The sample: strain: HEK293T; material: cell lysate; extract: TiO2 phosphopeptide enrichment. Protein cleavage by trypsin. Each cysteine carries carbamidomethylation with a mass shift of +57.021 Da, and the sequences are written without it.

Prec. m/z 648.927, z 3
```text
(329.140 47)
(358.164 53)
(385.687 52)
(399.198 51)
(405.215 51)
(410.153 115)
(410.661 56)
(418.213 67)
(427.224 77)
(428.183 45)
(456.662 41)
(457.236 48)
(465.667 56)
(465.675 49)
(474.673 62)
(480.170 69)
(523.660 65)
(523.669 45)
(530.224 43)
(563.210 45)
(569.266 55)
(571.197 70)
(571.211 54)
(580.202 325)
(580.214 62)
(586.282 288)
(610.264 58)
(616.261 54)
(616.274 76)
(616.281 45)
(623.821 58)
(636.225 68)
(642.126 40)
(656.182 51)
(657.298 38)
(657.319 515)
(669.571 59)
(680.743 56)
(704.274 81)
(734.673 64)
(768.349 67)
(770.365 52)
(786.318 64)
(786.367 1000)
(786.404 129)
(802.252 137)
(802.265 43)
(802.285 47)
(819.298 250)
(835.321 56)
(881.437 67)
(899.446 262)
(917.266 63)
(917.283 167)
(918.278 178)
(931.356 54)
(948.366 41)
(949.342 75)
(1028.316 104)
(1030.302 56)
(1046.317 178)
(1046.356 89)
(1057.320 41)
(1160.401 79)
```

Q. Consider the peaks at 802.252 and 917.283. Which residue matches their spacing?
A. Here the gap is 115.031, a match for aspartate (D) with its residue mass of 115.027.

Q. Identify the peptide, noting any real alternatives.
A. KGAAEEAELEDS[Phospho]DDEEK
Certainty: 99%
Also possible: none in contention

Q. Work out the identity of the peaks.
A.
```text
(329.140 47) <unassigned>
(358.164 53) <unassigned>
(385.687 52) <unassigned>
(399.198 51) <unassigned>
(405.215 51) <unassigned>
(410.153 115) <y7-H3PO4++>
(410.661 56) <unassigned>
(418.213 67) <unassigned>
(427.224 77) <unassigned>
(428.183 45) <unassigned>
(456.662 41) <unassigned>
(457.236 48) <b5>
(465.667 56) <unassigned>
(465.675 49) <unassigned>
(474.673 62) <y8-H3PO4++>
(480.170 69) <unassigned>
(523.660 65) <y8++>
(523.669 45) <unassigned>
(530.224 43) <unassigned>
(563.210 45) <unassigned>
(569.266 55) <b6-NH3>
(571.197 70) <y9-H2O++>
(571.211 54) <unassigned>
(580.202 325) <y9++>
(580.214 62) <unassigned>
(586.282 288) <b6>
(610.264 58) <unassigned>
(616.261 54) <precursor-H3PO4+++>
(616.274 76) <unassigned>
(616.281 45) <unassigned>
(623.821 58) <unassigned>
(636.225 68) <y10-NH3++>
(642.126 40) <unassigned>
(656.182 51) <unassigned>
(657.298 38) <unassigned>
(657.319 515) <b7>
(669.571 59) <unassigned>
(680.743 56) <unassigned>
(704.274 81) <y6-H3PO4>
(734.673 64) <unassigned>
(768.349 67) <b8-H2O>
(770.365 52) <unassigned>
(786.318 64) <b15-H3PO4++>
(786.367 1000) <b8>
(786.404 129) <unassigned>
(802.252 137) <y6>
(802.265 43) <unassigned>
(802.285 47) <unassigned>
(819.298 250) <y7-H3PO4>
(835.321 56) <b15++>
(881.437 67) <b9-H2O>
(899.446 262) <b9>
(917.266 63) <unassigned>
(917.283 167) <y7>
(918.278 178) <unassigned>
(931.356 54) <unassigned>
(948.366 41) <unassigned>
(949.342 75) <unassigned>
(1028.316 104) <y8-H2O>
(1030.302 56) <unassigned>
(1046.317 178) <y8>
(1046.356 89) <unassigned>
(1057.320 41) <unassigned>
(1160.401 79) <unassigned>
```

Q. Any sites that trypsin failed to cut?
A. 1 missed: after K1.

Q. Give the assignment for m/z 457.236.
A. The peak at m/z 457.236 is assigned to b5, which represents the first 5 residues (KGAAE), charge 1+.

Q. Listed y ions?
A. y6, y7, y8 and y9.